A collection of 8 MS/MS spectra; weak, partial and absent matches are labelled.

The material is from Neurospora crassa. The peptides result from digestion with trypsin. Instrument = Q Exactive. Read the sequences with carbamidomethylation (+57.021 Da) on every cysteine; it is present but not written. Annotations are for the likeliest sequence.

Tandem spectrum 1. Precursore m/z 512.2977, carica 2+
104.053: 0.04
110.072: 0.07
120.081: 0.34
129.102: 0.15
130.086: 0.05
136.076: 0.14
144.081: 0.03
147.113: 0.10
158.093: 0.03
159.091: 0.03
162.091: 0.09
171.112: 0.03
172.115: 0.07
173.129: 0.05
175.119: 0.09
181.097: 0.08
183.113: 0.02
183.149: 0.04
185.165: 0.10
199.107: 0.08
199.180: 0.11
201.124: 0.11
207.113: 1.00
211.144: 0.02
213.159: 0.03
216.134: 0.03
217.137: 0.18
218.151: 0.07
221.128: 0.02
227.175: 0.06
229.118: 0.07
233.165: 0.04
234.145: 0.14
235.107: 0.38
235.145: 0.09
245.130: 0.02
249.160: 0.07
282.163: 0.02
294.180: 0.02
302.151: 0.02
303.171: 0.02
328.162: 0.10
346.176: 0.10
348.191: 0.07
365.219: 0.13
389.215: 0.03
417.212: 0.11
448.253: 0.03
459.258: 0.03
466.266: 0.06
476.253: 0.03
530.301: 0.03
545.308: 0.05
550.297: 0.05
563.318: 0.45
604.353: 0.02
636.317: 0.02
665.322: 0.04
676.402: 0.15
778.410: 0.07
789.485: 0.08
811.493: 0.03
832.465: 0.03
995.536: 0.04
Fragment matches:
* 120.081 = imm. F
* 129.102 = y1-18
* 130.086 = y1-17
* 147.113 = y1
* 171.112 = internal-PT-28
* 181.097 = internal-PT-18
* 183.149 = internal-LP-28
* 199.107 = internal-PT
* 199.180 = internal-IL-28
* 201.124 = y2-17
* 207.113 = a2
* 211.144 = internal-LP
* 218.151 = y2
* 227.175 = internal-IL
* 235.107 = b2
* 282.163 = y5^2
* 346.176 = internal-PTF
* 348.191 = b3
* 365.219 = y3
* 417.212 = internal-PTFA
* 448.253 = y4-18
* 459.258 = internal-LPTF
* 466.266 = y4
* 545.308 = y5-18
* 563.318 = y5
* 676.402 = y6
* 789.485 = y7
Match: SFILPTFAK
Assignment confidence: 99%

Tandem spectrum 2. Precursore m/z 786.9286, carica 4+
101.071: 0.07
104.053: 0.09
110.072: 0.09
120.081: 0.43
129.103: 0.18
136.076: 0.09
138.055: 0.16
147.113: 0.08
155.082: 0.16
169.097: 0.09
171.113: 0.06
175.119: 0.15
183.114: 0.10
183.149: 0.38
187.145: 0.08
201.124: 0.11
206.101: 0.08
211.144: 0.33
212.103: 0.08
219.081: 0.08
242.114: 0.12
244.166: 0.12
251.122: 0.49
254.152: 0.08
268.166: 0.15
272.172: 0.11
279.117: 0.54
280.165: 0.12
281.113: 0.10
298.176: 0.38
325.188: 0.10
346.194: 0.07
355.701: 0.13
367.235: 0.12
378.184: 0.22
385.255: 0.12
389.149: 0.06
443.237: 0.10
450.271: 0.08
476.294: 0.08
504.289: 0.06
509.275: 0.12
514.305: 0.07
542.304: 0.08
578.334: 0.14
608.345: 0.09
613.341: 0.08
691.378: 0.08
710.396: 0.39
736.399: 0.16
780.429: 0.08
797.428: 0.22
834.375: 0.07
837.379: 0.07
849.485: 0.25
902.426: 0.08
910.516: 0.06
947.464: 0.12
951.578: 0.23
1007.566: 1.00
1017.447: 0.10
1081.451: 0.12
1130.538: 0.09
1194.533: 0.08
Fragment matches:
* 171.113 = b2
* 175.119 = y1
* 242.114 = internal-SPG
* 254.152 = b3-98
* 268.166 = internal-PGI
* 272.172 = y2
* 280.165 = internal-PLS-18
* 298.176 = internal-PLS
* 325.188 = internal-PNI
* 355.701 = y7^2
* 367.235 = internal-PGIV
* 443.237 = y4
* 504.289 = y10^2
* 509.275 = internal-PGSPGI
* 542.304 = y5
* 578.334 = b6-98
* 613.341 = y6
* 710.396 = y7
* 736.399 = b8-98
* 797.428 = y8
* 834.375 = b8
* 849.485 = b9-98
* 910.516 = y9
* 947.464 = b9
* 1007.566 = y10
Match: VAT[Phospho]PNISALPLSPGSPGIVTAIPLSPAVGNPR picked at isotope +1
Assignment confidence: 85%
Next best: VATPNIS[Phospho]ALPLSPGSPGIVTAIPLSPAVGNPR picked at isotope +1, probability 5%
The fragments leave the site open.

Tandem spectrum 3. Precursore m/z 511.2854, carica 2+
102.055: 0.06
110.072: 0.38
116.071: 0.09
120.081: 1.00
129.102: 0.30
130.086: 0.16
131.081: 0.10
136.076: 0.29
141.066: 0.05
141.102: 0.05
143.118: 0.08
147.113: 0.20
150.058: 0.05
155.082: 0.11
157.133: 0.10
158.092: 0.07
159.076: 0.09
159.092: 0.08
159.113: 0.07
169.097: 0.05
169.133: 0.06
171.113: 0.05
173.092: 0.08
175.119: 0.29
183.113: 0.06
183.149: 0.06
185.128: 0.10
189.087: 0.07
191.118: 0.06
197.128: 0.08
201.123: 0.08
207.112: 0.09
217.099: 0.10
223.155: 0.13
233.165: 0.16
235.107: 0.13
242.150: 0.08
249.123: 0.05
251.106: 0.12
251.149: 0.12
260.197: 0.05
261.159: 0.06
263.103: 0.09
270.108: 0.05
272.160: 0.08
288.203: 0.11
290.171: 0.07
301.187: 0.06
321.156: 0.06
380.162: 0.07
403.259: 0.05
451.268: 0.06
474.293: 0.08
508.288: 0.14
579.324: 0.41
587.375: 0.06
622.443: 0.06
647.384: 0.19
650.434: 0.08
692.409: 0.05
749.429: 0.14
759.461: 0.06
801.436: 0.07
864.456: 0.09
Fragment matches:
* 120.081 = imm. F
* 129.102 = y1-18
* 130.086 = y1-17
* 147.113 = y1
* 235.107 = a2
* 263.103 = b2
* 272.160 = y2-18
* 290.171 = y2
* 403.259 = y3
* 474.293 = y4
* 587.375 = y5
* 759.461 = y7
Match: FDTAIALE[Methyl]K
Assignment confidence: 75%

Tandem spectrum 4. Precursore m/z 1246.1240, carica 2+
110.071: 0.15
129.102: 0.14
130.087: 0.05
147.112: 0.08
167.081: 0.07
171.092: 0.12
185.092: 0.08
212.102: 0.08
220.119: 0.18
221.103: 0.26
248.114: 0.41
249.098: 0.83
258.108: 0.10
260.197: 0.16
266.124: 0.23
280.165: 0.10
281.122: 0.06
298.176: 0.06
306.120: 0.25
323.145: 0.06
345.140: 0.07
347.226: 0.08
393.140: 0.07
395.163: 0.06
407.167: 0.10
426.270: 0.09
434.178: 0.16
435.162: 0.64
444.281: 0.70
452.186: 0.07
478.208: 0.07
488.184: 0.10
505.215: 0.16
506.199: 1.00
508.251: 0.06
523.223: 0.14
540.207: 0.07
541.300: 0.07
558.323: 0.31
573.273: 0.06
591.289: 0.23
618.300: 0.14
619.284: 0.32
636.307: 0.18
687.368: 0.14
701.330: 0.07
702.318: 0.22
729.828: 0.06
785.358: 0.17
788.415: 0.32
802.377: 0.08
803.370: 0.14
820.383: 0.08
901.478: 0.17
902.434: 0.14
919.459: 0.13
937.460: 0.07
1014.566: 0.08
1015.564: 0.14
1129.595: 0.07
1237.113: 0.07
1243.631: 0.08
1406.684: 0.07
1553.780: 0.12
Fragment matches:
* 110.071 = imm. H
* 129.102 = y1-18
* 130.087 = y1-17
* 147.112 = y1
* 167.081 = internal-PS-18
* 185.092 = internal-PS
* 212.102 = internal-NP
* 248.114 = b2-18
* 249.098 = b2-17
* 258.108 = internal-GEA
* 260.197 = y2
* 266.124 = b2
* 280.165 = internal-PSL-18
* 298.176 = internal-PSL
* 306.120 = b3-17
* 323.145 = b3
* 345.140 = internal-TEN
* 347.226 = y3
* 393.140 = internal-YND
* 395.163 = internal-HGEA
* 426.270 = y4-18
* 434.178 = b4-18
* 435.162 = b4-17
* 444.281 = y4
* 452.186 = b4
* 505.215 = b5-18
* 506.199 = b5-17
* 523.223 = b5
* 540.207 = internal-FYND
* 541.300 = y5-17
* 558.323 = y5
* 618.300 = b6-18
* 619.284 = b6-17
* 636.307 = b6
* 687.368 = y6
* 729.828 = b13-18^2
* 788.415 = y7
* 820.383 = b8-18
* 901.478 = y8
* 902.434 = b16^2
* 919.459 = b9-18
* 937.460 = b9
* 1014.566 = y9
* 1015.564 = y9 isotope
* 1129.595 = y10
* 1237.113 = p-17^2
* 1243.631 = y11
* 1406.684 = y12
* 1553.780 = y13
Match: QHGEAITTVFYNDLITENPSLK picked at isotope +1
Assignment confidence: 98%

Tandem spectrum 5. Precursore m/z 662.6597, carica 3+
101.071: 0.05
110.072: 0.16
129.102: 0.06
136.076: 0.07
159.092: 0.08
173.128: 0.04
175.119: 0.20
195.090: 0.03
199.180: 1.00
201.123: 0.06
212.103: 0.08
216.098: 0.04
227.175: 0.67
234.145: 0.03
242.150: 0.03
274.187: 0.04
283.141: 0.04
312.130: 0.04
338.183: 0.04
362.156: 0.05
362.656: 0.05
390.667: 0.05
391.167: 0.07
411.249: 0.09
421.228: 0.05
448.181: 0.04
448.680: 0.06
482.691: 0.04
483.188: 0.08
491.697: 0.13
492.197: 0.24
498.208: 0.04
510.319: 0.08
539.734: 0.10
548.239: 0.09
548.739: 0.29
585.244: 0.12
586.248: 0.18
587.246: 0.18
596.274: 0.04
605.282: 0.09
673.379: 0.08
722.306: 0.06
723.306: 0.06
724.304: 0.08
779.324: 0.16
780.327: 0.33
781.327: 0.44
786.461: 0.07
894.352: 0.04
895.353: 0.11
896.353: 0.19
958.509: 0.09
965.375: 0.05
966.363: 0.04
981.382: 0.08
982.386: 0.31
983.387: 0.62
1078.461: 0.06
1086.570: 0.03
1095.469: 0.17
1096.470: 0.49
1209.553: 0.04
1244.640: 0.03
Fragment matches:
* 101.071 = a1
* 110.072 = imm. H
* 136.076 = imm. Y
* 175.119 = y1
* 216.098 = b2
* 274.187 = y2
* 312.130 = b3-18
* 411.249 = y3
* 510.319 = y4
* 673.379 = y5
* 723.306 = b7-17
* 724.304 = b7-17 isotope
* 780.327 = b8-17
* 781.327 = b8-17 isotope
* 786.461 = y6
* 958.509 = y8
* 1086.570 = y9
* 1244.640 = y11
Match: QSNPNAQGTQGDLYVHVR picked at isotope +2
Assignment confidence: 90%
Next best: QSNPN[Deamidated]AQGTQGDLYVHVR picked at isotope +1, probability 5%
A deamidated peptide is hard to tell from a heavier isotope of the unmodified one.

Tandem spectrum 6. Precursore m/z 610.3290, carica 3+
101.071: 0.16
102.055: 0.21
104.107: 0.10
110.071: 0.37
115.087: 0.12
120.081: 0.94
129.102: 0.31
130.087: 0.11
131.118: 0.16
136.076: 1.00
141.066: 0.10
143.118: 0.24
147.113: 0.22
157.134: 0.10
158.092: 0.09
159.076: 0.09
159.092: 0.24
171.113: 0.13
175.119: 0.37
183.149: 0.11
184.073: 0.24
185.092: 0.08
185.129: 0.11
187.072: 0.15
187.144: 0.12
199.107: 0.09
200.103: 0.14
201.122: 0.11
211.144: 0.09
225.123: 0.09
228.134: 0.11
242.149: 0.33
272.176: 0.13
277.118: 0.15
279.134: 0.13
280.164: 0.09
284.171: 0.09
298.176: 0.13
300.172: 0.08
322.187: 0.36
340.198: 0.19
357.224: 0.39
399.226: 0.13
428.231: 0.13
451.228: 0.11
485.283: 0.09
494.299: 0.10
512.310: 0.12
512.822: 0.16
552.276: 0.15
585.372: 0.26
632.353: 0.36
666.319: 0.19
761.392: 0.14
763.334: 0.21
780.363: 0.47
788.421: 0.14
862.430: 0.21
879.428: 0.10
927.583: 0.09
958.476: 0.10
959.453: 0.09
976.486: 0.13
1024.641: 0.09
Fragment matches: no assignments
Match: no peptide assigned

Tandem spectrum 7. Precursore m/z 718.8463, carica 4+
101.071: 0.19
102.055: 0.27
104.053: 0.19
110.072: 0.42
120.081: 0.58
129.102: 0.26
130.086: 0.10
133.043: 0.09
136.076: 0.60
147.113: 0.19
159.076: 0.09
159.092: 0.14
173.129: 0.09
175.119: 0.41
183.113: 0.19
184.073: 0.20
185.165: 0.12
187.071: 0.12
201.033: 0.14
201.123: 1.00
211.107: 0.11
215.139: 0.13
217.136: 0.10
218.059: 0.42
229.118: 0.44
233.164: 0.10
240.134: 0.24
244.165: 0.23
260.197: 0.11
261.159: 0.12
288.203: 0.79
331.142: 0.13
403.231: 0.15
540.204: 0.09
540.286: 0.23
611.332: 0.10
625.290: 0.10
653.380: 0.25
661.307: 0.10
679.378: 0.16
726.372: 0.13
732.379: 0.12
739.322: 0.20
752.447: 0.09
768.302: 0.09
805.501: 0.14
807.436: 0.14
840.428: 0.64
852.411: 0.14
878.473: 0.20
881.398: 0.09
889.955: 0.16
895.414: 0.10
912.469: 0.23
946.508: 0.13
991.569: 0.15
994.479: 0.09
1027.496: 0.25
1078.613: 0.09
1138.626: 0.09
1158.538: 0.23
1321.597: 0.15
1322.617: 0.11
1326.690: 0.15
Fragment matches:
* 102.055 = imm. E
* 104.053 = imm. M
* 110.072 = imm. H
* 133.043 = imm. C(cam)
* 136.076 = imm. Y
* 159.076 = internal-GT
* 175.119 = y1
* 187.071 = internal-GE
* 201.123 = a2
* 211.107 = b2-18
* 229.118 = b2
* 288.203 = y2
* 403.231 = y3
* 540.286 = y4
* 653.380 = y5
* 661.307 = y10^2
* 752.447 = y6
* 768.302 = b7
* 852.411 = y14-18^2
* 881.398 = b8
* 912.469 = y7
* 994.479 = b9
* 1027.496 = y8
* 1158.538 = y9
* 1321.597 = y10
Match: VEESGEHIIVGTGELYMDCVLHDLR picked at isotope +1
Assignment confidence: 99%

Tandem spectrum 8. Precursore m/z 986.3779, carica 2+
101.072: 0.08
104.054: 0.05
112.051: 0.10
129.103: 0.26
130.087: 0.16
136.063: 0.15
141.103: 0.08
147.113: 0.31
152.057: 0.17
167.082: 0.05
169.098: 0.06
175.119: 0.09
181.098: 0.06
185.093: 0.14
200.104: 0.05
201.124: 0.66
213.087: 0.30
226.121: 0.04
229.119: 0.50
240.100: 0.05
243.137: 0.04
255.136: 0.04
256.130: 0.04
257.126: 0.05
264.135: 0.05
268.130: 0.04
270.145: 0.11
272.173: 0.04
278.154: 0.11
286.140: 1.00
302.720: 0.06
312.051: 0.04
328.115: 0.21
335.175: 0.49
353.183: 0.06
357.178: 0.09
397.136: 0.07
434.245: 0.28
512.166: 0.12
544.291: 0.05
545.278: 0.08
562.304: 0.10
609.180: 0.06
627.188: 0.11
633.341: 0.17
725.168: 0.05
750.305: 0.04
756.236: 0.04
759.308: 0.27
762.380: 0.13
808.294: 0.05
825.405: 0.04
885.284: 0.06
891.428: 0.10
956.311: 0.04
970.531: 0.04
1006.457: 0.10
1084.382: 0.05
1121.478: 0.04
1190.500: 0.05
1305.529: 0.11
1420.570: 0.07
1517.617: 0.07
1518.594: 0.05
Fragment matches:
* 101.072 = imm. Q
* 104.054 = imm. M
* 129.103 = y1-18
* 130.087 = y1-17
* 141.103 = internal-AP-28
* 147.113 = y1
* 169.098 = internal-AP
* 185.093 = internal-PD-28
* 200.104 = internal-AQ
* 201.124 = a2
* 213.087 = internal-PD
* 226.121 = internal-GAP
* 229.119 = b2
* 268.130 = b3-18
* 278.154 = y2
* 286.140 = b3
* 328.115 = internal-PDD
* 335.175 = y3
* 357.178 = b4
* 434.245 = y4
* 545.278 = y5-17
* 562.304 = y5
* 633.341 = y6
* 725.168 = internal-PDDS[Phospho]DD
* 759.308 = y14-98^2
* 762.380 = y7
* 808.294 = y14^2
* 891.428 = y8
* 1006.457 = y9
* 1121.478 = y10
* 1190.500 = y11-98
* 1305.529 = y12-98
* 1420.570 = y13-98
* 1517.617 = y14-98
Match: DIGAPDDS[Phospho]DDEEAQVGMK
Assignment confidence: 99%